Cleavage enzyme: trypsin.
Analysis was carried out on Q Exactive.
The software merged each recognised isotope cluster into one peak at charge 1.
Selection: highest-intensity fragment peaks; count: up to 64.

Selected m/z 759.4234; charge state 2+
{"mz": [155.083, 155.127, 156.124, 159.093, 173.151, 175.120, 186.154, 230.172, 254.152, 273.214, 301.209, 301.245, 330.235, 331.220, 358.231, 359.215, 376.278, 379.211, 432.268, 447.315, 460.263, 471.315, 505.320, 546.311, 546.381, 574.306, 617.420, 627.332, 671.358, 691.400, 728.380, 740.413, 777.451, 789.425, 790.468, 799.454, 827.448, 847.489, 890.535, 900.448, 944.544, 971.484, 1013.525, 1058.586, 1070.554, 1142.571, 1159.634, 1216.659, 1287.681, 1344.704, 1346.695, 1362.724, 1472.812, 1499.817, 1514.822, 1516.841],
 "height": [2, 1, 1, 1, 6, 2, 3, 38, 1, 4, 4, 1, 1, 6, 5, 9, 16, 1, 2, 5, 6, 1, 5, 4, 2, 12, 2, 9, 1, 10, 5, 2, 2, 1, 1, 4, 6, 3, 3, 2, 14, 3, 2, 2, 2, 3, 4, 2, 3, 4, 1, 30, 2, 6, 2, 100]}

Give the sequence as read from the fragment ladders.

The precursor ion (m/z 759.4234, charge 2+) has a neutral mass of 1516.832 Da.

Take water plus a proton (19.018) as the start and read the y series from the C-terminus:
y1 376.278: +357.260 = K(+229.16)
y2 505.320: +129.042 = E
y3 691.400: +186.080 = W
y4 790.468: +99.068 = V
y5 847.489: +57.021 = G
y6 944.544: +97.055 = P
y7 1058.586: +114.042 = N
y8 1159.634: +101.048 = T
Gap between the last y ion and the whole peptide (MH+): 358.21 = E with the terminal +229.16

Reading from the N-terminal end, the b series starts at a proton (1.007):
b1 359.215: +358.208 = E with the terminal +229.16
b2 460.263: +101.048 = T
b3 574.306: +114.043 = N
b4 671.358: +97.052 = P
b5 728.380: +57.022 = G
b6 827.448: +99.068 = V
b7 1013.525: +186.077 = W
b8 1142.571: +129.046 = E
Subtracting water and the last b ion from MH+: 357.26 = K(+229.16)

We match the spectrum to [TMT6plex]-ETNPGVWEK[TMT6plex], calculated mass 1516.829 Da.

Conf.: 0.99
Marked peaks: 376.278: y1 | 505.320: y2 | 691.400: y3 | 790.468: y4 | 847.489: y5 | 944.544: y6 | 1058.586: y7 | 1159.634: y8 | 359.215: b1 | 460.263: b2 | 574.306: b3 | 671.358: b4 | 728.380: b5 | 827.448: b6 | 1013.525: b7 | 1142.571: b8 | 331.220: a1 | 432.268: a2 | 546.311: a3 | 799.454: a6 | 254.152: internal PGV | 159.093: imm. W | 230.172: tag ion